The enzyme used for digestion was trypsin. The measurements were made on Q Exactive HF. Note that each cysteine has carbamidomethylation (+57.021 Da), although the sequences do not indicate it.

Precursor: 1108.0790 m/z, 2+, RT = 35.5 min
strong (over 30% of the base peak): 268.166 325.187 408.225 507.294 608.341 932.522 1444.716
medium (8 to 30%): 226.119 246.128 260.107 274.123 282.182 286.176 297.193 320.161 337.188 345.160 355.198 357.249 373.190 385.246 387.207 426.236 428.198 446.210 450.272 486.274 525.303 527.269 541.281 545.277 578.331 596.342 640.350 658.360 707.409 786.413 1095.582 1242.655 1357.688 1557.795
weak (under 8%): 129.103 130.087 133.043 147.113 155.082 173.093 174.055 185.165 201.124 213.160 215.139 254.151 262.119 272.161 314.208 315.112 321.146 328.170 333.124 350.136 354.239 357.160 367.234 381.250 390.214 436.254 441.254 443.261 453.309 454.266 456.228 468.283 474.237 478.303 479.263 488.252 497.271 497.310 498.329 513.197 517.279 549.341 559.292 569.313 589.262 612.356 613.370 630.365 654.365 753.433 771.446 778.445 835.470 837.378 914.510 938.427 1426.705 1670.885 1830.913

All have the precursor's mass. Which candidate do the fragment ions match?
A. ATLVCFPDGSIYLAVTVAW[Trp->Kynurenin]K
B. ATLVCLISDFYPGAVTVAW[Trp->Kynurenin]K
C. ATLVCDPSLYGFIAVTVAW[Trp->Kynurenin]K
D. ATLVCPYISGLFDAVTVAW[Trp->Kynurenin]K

Option B, ATLVCLISDFYPGAVTVAW[Trp->Kynurenin]K.

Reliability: 90%
What each peak is: 129.103 = y1-18, 130.087 = y1-17, 133.043 = imm C(cam), 147.113 = y1, 155.082 = b2-18, 173.093 = b2, 185.165 = internal-LV-28, 201.124 = internal-IS, 213.160 = internal-LV, 215.139 = internal-TL, 226.119 = internal-PGA, 246.128 = internal-CL-28, 254.151 = internal-AVT-18, 260.107 = internal-VC, 262.119 = internal-AW[Trp->Kynurenin], 268.166 = b3-18, 272.161 = internal-AVT, 274.123 = internal-CL, 286.176 = b3, 314.208 = internal-TLV, 320.161 = y2-17, 325.187 = internal-PGAV, 337.188 = y2, 350.136 = internal-SDF, 357.249 = a4, 367.234 = b4-18, 373.190 = internal-LVC, 385.246 = b4, 387.207 = internal-CLI, 390.214 = y3-18, 408.225 = y3, 426.236 = internal-PGAVT, 474.237 = internal-TLVC, 486.274 = internal-LVCL, 507.294 = y4, 513.197 = internal-SDFY, 517.279 = a5, 525.303 = internal-PGAVTV, 527.269 = b5-18, 545.277 = b5, 608.341 = y5, 630.365 = a6, 640.350 = b6-18, 658.360 = b6, 707.409 = y6, 753.433 = b7-18, 771.446 = b7, 778.445 = y7, 835.470 = y8, 914.510 = y9-18, 932.522 = y9, 1095.582 = y10, 1242.655 = y11, 1357.688 = y12, 1426.705 = y13-18, 1444.716 = y13, 1557.795 = y14, 1670.885 = y15, 1830.913 = y16